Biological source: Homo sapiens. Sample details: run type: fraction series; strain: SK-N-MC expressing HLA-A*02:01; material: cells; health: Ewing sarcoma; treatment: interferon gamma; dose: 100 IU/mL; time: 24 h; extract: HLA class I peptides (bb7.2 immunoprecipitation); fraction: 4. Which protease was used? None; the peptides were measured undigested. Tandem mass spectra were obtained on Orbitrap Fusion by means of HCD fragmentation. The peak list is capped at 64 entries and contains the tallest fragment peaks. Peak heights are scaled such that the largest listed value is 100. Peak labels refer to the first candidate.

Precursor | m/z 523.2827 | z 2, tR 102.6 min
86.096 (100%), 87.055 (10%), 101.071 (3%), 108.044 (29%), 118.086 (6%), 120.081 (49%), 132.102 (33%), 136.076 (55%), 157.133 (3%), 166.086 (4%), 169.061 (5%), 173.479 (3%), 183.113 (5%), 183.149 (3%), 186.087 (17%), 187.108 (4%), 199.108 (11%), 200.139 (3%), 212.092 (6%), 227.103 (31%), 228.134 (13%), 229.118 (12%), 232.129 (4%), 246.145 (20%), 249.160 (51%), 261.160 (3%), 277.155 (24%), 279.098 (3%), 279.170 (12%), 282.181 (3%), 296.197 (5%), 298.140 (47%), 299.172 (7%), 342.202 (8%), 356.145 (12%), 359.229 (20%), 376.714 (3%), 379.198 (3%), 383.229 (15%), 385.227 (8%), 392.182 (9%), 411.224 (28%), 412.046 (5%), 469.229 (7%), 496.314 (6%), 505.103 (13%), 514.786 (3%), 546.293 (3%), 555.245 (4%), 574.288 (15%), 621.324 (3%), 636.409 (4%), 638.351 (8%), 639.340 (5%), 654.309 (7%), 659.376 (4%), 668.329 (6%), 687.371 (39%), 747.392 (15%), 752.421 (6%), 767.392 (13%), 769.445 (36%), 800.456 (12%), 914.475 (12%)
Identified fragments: immonium L/I = 86.096, immonium F = 120.081, y1 = 132.102, b2 = 186.087, y6 = 747.392, b7 = 767.392, y2 = 279.170, PEE internal = 356.145, b3 = 299.172, LPEE internal = 469.229, b6 = 654.309, b2-NH3 = 169.061, y2-H2O = 261.160, immonium Q = 101.071, b4-NH3 = 379.198
ID: GQLPEELFL
ID confidence: 0.99
Close rivals: none close
Monoisotopic mass: 1044.5492 Da; Error: +1.6 ppm; Explained intensity: 31%; Cleavages seen: 5 of 8; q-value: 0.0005; Protein's organism: Homo sapiens; Neutral mass: 1044.551 Da